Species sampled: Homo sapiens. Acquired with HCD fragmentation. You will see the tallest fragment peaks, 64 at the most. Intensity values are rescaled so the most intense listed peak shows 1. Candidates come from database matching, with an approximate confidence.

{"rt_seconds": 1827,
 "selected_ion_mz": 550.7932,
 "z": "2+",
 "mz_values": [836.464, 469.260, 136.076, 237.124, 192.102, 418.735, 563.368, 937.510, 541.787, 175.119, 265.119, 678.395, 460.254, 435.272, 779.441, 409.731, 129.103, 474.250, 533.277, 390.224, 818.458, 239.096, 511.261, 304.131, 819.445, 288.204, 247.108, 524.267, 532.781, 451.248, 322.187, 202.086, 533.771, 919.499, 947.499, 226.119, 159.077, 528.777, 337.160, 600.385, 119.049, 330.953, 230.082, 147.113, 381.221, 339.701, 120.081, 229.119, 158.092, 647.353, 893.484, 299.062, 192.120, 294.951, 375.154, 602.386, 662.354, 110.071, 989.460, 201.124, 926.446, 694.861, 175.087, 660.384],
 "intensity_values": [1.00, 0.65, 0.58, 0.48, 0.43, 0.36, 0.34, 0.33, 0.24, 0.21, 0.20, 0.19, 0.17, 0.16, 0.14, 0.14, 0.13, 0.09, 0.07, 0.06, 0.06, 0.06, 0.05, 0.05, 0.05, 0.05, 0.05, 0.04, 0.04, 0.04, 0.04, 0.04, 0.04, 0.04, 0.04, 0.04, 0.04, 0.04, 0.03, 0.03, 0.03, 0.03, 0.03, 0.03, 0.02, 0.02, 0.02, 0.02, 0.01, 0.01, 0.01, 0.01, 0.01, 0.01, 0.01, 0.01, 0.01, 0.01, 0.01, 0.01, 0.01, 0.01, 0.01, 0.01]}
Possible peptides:
- YTGTDKFLR | 0.99
Mods: none
Monoisotopic mass: 1099.5662 Da
Precursor error: +5.1 ppm
Explained intensity: 78%
Protein's organism: Homo sapiens
Stretches of unproven order: none
Ion assignments: {"836.464": "y7", "469.260": "y8(2+)", "136.076": "immonium Y", "237.124": "a2", "418.735": "y7(2+)", "563.368": "y4", "937.510": "y8", "541.787": "prec-H2O(2+)", "175.119": "y1", "265.119": "b2", "678.395": "y5", "460.254": "y8-H2O(2+)", "435.272": "y3", "779.441": "y6", "409.731": "y7-H2O(2+)", "390.224": "y6(2+)", "818.458": "y7-H2O", "304.131": "b3-H2O", "288.204": "y2", "247.108": "b2-H2O", "919.499": "y8-H2O", "159.077": "internal TG", "381.221": "y6-H2O(2+)", "339.701": "y5(2+)", "120.081": "immonium F", "158.092": "y1-NH3", "375.154": "internal TGTD", "660.384": "y5-H2O"}